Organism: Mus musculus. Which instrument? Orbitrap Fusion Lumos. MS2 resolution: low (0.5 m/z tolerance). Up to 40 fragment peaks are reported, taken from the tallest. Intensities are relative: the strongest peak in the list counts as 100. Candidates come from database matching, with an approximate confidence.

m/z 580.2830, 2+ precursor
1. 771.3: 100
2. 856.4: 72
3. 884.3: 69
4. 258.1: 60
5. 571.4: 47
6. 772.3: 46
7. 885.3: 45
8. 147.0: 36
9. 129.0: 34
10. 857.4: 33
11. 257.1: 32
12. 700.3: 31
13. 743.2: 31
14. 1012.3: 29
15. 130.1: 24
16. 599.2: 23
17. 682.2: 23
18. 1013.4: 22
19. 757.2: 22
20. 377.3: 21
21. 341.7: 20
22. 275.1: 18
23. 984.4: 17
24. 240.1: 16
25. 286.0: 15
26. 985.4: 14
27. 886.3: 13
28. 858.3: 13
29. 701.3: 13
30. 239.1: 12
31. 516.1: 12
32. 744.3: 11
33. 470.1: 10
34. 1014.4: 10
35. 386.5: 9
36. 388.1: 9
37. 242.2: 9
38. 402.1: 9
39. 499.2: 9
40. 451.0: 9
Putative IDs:
1) KM[+15.9949]IS[+79.9663]LCLQK 99%
PTMs: oxidation on M2 and phosphorylation on S4; Formula: C46H87N12O16PS2; Share of listed intensity explained: 42%; Bonds covered: 6 of 8
Ions assigned:
| m/z | ion |
|---|---|
| 771.3 | y6 |
| 884.3 | y7 |
| 258.1 | b2-H2O or y2-NH3 |
| 571.4 | prec-H2O(2+) |
| 147.0 | y1 |
| 129.0 | y1-H2O |
| 257.1 | y2-H2O |
| 275.1 | y2 |
| 286.0 | b5-H3PO4(2+) |
| 516.1 | y8(2+) |
| 386.5 | b6(2+) or y6(2+) |
| 388.1 | y3 |